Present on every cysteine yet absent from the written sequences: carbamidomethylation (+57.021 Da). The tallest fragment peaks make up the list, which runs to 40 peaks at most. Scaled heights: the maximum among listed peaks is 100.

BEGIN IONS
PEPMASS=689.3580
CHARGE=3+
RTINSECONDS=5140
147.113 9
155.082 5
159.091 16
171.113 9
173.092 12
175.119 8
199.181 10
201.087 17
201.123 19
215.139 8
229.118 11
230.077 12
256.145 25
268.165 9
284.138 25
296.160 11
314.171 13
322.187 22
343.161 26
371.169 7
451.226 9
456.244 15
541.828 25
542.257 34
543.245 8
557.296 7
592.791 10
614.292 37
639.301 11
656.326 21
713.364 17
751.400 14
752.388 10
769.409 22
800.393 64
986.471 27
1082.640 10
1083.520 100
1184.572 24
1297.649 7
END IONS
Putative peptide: EAIIDNILTPWSVYEFR (0.99)
Formula: C97H144N22O28 | Calculated mass: 2065.0520 Da | Error: +0.1 ppm | Intensity explained: 83% | Cleavages seen: 13 of 16 | Organism: Psylliodes chrysocephalus | Neutral mass: 2065.052 Da | Residues whose order the peaks leave open: E1-A2, I4-N6
Peak identities:
175.12	y1
322.19	y2
451.23	y3
614.29	y4
713.36	y5
800.39	y6
986.47	y7
1083.52	y8
1184.57	y9
592.79	y9++
1297.65	y10
201.09	b2
314.17	b3
656.33	b6
769.41	b7
296.16	b3-H2O
639.30	b6-NH3
751.40	b7-H2O
752.39	b7-NH3
173.09	a2
201.12	internal ID-CO
215.14	internal LT
229.12	internal ID
230.08	internal DN
256.15	internal PW-CO
284.14	internal PW
343.16	internal IDN
371.17	internal PWS
456.24	internal IIDN
159.09	W immonium

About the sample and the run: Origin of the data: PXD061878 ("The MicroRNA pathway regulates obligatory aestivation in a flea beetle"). Species: Psylliodes chrysocephalus. Experimental condition: material: whole body, adult females (pool of 4). Proteolytic enzyme: trypsin. The instrument in this experiment was Q Exactive; ions were fragmented by HCD.